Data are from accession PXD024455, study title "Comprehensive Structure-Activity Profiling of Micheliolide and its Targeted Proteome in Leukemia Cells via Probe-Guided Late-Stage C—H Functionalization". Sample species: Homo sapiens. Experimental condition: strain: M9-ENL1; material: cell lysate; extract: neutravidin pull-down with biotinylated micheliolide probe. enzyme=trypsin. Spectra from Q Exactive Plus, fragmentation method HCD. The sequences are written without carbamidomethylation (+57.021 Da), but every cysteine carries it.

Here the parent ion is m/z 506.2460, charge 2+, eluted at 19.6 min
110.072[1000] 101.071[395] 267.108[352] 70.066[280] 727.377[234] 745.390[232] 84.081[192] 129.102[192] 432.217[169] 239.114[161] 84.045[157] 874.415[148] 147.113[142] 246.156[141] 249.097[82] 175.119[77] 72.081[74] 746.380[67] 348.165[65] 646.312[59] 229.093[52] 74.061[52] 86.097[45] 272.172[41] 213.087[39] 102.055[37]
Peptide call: HEVVDGEAR
How sure: 0.99
PTMs: none
Share of listed intensity explained: 67%
From protein: Tyrosine-protein kinase JAK3 (JAK3, P52333)
Taxon: Homo sapiens
Annotated peaks: imm V = 72.081; imm E-18 = 84.045; imm E = 102.055; imm H = 110.072; y1 = 175.119; a2 = 239.114; y2 = 246.156; b2-18 = 249.097; b2 = 267.108; b3-18 = 348.165; y4 = 432.217; y6 = 646.312; y7-18 = 727.377; y7 = 745.390; y8 = 874.415